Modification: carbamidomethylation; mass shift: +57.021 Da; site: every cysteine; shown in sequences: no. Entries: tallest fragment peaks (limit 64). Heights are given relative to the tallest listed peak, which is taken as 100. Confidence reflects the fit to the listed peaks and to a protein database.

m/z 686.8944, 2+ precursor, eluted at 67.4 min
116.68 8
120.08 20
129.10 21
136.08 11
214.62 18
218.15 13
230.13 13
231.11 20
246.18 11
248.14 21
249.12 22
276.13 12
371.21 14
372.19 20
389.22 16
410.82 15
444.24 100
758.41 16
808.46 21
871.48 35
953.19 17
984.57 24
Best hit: QFILINSIPEAK (prob. 0.99)
Modified residues: none
Molecular formula: C64H105N15O18
Monoisotopic mass: 1371.7762 Da
Error: -1.4 ppm
Bond coverage: 6 of 11
Taxon: Paramecium tetraurelia
Precursor neutral mass: 1371.774 Da
Residues whose order the peaks leave open: Q1-F2, N6-I8, P9-E10, A11-K12
Annotated peaks: immonium F at 120.08; y1-H2O at 129.10; y2 at 218.15; a2 at 248.14; b2 at 276.13; b3-H2O at 371.21; b3-NH3 at 372.19; b3 at 389.22; y4 at 444.24; y7 at 758.41; y8 at 871.48; y9 at 984.57

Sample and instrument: Species sampled: Paramecium tetraurelia. Digestion enzyme: trypsin. Spectrometer: timsTOF Pro 2.